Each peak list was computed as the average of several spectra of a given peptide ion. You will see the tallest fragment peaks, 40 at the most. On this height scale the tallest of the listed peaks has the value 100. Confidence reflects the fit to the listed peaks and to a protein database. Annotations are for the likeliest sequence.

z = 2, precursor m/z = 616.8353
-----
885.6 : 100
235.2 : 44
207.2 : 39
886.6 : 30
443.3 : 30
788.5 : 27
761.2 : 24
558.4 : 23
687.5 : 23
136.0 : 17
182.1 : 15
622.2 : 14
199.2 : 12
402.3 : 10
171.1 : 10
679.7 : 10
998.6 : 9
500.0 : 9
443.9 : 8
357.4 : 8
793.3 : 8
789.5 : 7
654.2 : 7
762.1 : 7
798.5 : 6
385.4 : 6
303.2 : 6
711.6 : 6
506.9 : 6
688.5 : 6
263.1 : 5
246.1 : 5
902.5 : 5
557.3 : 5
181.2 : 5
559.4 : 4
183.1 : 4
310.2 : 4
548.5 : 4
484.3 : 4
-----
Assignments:
303.2 → y3
402.3 → y4
558.4 → y6
687.5 → y7
788.5 → y8
885.6 → y9
443.3 → y9²⁺
998.6 → y10
500.0 → y10²⁺
235.2 → b2
385.4 → y4-NH3
484.3 → y5-NH3
207.2 → a2
902.5 → a9
136.0 → imm Y
559.4 → y6 13C
688.5 → y7 13C
789.5 → y8 13C
886.6 → y9 13C
Possible peptides:
#1 AYLPTEGVVAGR - 0.99
Calculated monoisotopic mass: 1231.6561 Da; Matched intensity: 70%; Order taken from the database: A1-Y2, G7-V8, A10-R12

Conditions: This sample is of Zea mays origin. Ion dissociation was performed by HCD. Expect fragment mass errors of up to 0.5 m/z.